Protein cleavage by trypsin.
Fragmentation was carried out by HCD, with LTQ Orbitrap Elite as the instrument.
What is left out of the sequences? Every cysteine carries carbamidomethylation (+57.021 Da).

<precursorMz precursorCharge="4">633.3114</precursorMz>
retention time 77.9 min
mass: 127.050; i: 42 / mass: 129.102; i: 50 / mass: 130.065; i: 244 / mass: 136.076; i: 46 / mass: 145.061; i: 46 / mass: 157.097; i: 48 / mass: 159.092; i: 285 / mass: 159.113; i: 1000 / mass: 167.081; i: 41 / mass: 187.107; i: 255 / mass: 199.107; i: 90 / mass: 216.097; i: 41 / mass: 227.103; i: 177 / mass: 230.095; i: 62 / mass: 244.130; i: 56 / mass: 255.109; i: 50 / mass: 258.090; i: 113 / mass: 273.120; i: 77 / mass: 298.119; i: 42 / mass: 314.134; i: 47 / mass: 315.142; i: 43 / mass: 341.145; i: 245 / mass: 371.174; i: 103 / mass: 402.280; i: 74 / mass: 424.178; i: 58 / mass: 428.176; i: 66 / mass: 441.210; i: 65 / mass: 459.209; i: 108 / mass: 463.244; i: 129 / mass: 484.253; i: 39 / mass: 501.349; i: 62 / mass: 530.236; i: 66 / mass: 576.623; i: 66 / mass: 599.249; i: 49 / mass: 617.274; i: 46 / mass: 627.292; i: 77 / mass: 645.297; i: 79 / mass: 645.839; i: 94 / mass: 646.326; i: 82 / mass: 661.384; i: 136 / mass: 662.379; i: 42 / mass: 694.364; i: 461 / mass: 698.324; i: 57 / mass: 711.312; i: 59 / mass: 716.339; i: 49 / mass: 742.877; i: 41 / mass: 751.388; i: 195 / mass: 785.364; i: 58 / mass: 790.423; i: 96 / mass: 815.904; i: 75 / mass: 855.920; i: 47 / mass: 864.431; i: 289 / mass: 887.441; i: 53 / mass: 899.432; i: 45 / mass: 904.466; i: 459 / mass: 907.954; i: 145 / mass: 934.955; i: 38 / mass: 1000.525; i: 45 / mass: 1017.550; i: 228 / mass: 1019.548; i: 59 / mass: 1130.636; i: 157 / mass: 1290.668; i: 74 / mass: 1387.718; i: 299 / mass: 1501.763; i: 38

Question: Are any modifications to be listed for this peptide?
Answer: No modifications to list.

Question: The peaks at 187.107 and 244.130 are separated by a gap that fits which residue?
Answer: Taking the difference yields 57.023, in agreement with glycine (G), residue mass 57.021.

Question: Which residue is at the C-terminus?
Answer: K, that is, lysine.

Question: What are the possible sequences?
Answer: SVGSQWASPENPCLINECVRVK
Certainty: high, 99%

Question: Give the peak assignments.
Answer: 402.280 [y3]; 501.349 [y4]; 661.384 [y5]; 790.423 [y6]; 904.466 [y7]; 1017.550 [y8]; 1130.636 [y9]; 1290.668 [y10]; 645.839 [y10++]; 1387.718 [y11]; 694.364 [y11++]; 463.244 [y11+++]; 1501.763 [y12]; 751.388 [y12++]; 815.904 [y13++]; 864.431 [y14++]; 576.623 [y14+++]; 907.954 [y15++]; 187.107 [b2]; 244.130 [b3]; 645.297 [b6]; 716.339 [b7]; 129.102 [y1-H2O]; 887.441 [y7-NH3]; 1000.525 [y8-NH3]; 742.877 [y12-NH3++]; 855.920 [y14-NH3++]; 899.432 [y15-NH3++]; 934.955 [y16-NH3++]; 441.210 [b5-H2O]; 627.292 [b6-H2O]; 698.324 [b7-H2O]; 785.364 [b8-H2O]; 159.113 [a2]; 127.050 [int. GS-H2O]; 145.061 [int. GS]; 157.097 [int. VG]; 199.107 [int. PE-CO]; 216.097 [int. SQ]; 227.103 [int. PE]; 230.095 [int. PC-CO]; 255.109 [int. GSQ-H2O]; 258.090 [int. PC]; 273.120 [int. GSQ]; 314.134 [int. SPE]; 341.145 [int. PEN]; 371.174 [int. PCL]; 428.176 [int. SPEN]; 711.312 [int. PENPCL]; 159.092 [W immonium]

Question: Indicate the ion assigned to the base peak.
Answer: What appears at m/z 159.113 is a2, namely the first 2 residues (SV), charge 1+, minus CO.

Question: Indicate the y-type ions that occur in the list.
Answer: y3, y4, y5, y6, y7, y8, y9, y10, y11, y12, y13, y14 and y15.